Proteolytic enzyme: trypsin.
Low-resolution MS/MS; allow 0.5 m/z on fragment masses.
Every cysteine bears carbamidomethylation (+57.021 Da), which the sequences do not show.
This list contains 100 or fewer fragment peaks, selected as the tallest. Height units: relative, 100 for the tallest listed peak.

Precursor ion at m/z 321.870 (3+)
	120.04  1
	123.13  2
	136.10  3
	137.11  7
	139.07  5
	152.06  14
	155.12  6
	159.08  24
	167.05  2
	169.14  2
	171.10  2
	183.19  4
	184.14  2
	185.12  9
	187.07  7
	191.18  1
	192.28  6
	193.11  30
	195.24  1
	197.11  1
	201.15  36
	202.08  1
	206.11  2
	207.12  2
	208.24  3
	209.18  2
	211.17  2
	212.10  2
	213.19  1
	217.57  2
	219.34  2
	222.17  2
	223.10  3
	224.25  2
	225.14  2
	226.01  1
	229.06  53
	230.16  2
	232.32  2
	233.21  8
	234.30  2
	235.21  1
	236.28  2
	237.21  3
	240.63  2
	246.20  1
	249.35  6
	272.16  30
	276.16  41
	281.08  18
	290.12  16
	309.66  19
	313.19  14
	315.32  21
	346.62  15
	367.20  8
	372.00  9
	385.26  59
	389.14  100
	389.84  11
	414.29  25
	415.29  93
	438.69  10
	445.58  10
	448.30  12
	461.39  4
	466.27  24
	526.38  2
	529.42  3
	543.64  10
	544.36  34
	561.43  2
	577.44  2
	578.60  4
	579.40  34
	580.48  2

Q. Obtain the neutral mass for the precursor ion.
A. 962.588 Da, the result of (m/z minus 1.00728) times 3.

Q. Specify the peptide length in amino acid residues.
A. 8 residues.

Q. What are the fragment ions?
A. y1 +R(+10.01) (185.12) | y2 +S (272.16) | y3 +L (385.26) | y3^2+ (193.11) | y7^2+ (414.29) | b4 (466.27) | b5 +L (579.40) | b5^2+ (290.12) | b6^2+ +L (346.62) | y3-H2O (367.20) | b2-NH3 (233.21) | b4-H2O (448.30) | b5 M+1 (580.48)

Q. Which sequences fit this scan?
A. K(+8.01)IESLLSR(+10.01)
Probability: 95%

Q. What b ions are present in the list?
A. b4, b5 and b6.

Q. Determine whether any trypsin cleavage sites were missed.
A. No missed cleavages.

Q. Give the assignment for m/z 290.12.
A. What appears at m/z 290.12 is b5^2+, namely the first 5 residues (KIESL), charge 2+.